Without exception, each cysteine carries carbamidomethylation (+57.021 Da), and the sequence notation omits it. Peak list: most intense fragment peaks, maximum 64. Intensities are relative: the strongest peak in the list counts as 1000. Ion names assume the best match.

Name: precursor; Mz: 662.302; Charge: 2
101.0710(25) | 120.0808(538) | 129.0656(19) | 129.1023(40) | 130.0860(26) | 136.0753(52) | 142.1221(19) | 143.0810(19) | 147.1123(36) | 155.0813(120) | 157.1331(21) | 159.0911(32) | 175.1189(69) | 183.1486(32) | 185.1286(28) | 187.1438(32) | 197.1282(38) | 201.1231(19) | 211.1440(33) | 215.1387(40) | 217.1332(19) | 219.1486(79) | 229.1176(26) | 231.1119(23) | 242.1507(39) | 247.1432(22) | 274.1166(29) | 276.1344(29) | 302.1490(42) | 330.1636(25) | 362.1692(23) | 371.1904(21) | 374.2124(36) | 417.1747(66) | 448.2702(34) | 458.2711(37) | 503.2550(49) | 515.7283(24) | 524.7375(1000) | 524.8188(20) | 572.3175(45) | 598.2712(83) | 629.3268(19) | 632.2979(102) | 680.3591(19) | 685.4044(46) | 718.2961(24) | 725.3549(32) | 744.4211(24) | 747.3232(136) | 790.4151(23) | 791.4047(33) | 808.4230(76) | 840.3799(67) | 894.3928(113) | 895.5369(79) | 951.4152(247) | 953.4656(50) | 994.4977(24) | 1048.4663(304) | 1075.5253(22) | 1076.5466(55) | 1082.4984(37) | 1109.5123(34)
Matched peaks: y1 = 175.1189; y3 = 374.2124; y4 = 503.2550; y5 = 632.2979; y6 = 747.3232; y7 = 894.3928; y8 = 951.4152; y9 = 1048.4663; y9++ = 524.7375; y10++ = 598.2712; b2 = 129.0656; b3 = 276.1344; y9-H2O++ = 515.7283; a2 = 101.0710; int PG = 155.0813; int GFP = 302.1490; int PGFD = 417.1747; F immonium = 120.0808
Candidate peptides:
1. AGFPGFDEEAQR	high
Modified residues: none; Monoisotopic mass: 1322.5891 Da; Bond coverage: 9 of 11; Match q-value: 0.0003; Organism: Marchantia polymorpha; Measured neutral mass: 1322.589 Da
Probable second peptide in the scan: AAVEIDSSAFSAR (2+, m/z 662.33): b2 = 143.0810; b3 = 242.1507; b4 = 371.1904; y7 = 725.3549; y8 = 840.3799; y9 = 953.4656

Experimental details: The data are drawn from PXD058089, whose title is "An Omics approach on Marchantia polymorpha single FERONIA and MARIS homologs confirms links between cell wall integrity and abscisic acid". Sample source (organism): Marchantia polymorpha. The proteins had been digested by trypsin. Acquisition details: instrument Q Exactive Plus, fragmentation HCD.